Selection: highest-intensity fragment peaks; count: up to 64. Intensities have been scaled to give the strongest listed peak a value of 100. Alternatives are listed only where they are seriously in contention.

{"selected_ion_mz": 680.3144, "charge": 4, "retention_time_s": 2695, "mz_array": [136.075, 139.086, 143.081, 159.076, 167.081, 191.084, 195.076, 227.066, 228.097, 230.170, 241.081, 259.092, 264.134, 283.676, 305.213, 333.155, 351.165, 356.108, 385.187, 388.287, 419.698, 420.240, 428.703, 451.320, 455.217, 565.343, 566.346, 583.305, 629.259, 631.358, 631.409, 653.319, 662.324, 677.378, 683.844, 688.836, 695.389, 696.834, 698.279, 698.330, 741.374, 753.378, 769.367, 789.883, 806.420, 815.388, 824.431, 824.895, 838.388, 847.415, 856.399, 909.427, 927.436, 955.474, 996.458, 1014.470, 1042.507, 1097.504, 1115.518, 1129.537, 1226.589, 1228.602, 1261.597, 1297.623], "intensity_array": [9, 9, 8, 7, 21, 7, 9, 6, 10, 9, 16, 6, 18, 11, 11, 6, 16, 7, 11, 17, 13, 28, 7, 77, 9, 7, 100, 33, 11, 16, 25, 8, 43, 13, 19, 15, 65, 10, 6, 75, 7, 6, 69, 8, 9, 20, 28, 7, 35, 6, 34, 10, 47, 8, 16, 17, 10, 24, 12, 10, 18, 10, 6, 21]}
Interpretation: [+304.2071]-DYN[+0.9840]AS[+79.9663]ASTISPPSSMEEDK[+304.2071] (very likely)
Formula: C99[13C]14H179N22[15N]4O46PS | Calculated mass: 2717.2276 Da | Precursor mass error: +0.3 ppm | Cleavages seen: 13 of 18 | Protein's organism: Homo sapiens
Fragment annotation: 136.075 imm Y; 159.076 internal AS; 241.081 internal EE-H2O; 259.092 internal EE; 283.676 y2++; 305.213 intact tag; 420.240 b1+; 451.320 y1+; 566.346 y2+; 583.305 b2+; 629.259 internal PPSSME; 653.319 y9-H2O++; 662.324 y9++; 677.378 y3-H2O+; 695.389 y3+; 696.834 y10-H2O++; 698.330 b3+; 741.374 a4+; 753.378 y11-H2O++; 769.367 b4+; 806.420 y4-H2O+; 824.431 y4+; 838.388 b5-H3PO4+; 847.415 y13-H2O++; 909.427 b6-H3PO4+; 955.474 y5+; 996.458 b7-H3PO4+; 1042.507 y6+; 1097.504 b8-H3PO4+; 1129.537 y7+; 1226.589 y8+; 1297.623 b10-H3PO4+

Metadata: The sample under study is from Homo sapiens. Sample conditions: run type: fraction series; extract: Fe-NTA phosphopeptide enrichment; fraction: 7. The digestion used trypsin. Data were collected with HCD fragmentation on Orbitrap Ascend.